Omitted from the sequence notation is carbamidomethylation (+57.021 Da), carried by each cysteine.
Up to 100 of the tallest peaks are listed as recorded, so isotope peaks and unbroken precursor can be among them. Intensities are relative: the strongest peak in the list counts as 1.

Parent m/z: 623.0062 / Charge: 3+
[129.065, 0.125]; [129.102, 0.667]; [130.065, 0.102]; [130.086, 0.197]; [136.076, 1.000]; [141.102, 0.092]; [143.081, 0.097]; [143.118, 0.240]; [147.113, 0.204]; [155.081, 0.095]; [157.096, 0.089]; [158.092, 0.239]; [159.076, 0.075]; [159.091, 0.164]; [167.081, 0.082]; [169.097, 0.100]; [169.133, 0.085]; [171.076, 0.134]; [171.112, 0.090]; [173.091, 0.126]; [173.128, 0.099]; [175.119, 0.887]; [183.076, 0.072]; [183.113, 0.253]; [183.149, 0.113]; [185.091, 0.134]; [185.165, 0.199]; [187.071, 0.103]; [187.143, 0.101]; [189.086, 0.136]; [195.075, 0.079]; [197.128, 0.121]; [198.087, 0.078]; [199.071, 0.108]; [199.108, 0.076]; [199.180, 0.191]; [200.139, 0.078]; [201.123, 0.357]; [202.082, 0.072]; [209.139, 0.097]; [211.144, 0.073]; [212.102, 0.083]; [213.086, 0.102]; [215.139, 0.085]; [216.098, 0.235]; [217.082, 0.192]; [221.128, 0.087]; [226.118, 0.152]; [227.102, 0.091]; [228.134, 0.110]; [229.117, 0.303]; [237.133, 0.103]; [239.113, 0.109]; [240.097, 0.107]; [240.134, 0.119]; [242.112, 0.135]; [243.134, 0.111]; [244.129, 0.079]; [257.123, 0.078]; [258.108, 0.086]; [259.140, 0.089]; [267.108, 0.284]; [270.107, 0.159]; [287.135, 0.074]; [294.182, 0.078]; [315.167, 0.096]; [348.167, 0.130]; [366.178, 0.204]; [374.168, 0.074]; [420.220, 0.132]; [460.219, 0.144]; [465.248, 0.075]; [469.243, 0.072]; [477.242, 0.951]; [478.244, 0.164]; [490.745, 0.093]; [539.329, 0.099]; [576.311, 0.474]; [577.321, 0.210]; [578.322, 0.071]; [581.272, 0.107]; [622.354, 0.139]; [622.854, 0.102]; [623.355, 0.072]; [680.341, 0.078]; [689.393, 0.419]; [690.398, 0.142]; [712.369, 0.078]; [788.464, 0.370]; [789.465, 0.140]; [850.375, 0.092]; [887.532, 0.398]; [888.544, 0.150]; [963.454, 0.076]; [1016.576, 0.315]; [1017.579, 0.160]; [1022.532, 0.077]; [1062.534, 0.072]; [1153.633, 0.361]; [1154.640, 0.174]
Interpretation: IDK[+43.0058]SQVHEVVLVGGSTR (prob. 0.90)
PTMs: carbamylation on K3
Intensity explained: 44%
Bond coverage: 11 of 16
Measured neutral mass: 1865.997 Da
Order not fixed by the main ion series: I1-D2, K3-S4, Q5-V6, G14-T16
Peak assignments: y1 175.119, y4 420.220, y5 477.242, y6 576.311, y7 689.393, y8 788.464, y9 887.532, y10 1016.576, y11 1153.633, y11++ 577.321, b2 229.117, b4++ 244.129, b8++ 490.745, y1-NH3 158.092, y2-NH3 259.140, y5-NH3 460.219, b4-H2O 469.243, b8-NH3 963.454, a2 201.123, internal GGS 202.082, internal SQV 315.167, internal VHE-H2O 348.167, internal VHE 366.178, internal DK[+43.0058]S 374.168, internal VHEV 465.248, y5 isotope 478.244, y7 isotope 690.398, y8 isotope 789.465, y9 isotope 888.544, y10 isotope 1017.579, y11 isotope 1154.640

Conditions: Protein digestion was performed with trypsin. MS2 fragmentation method: HCD.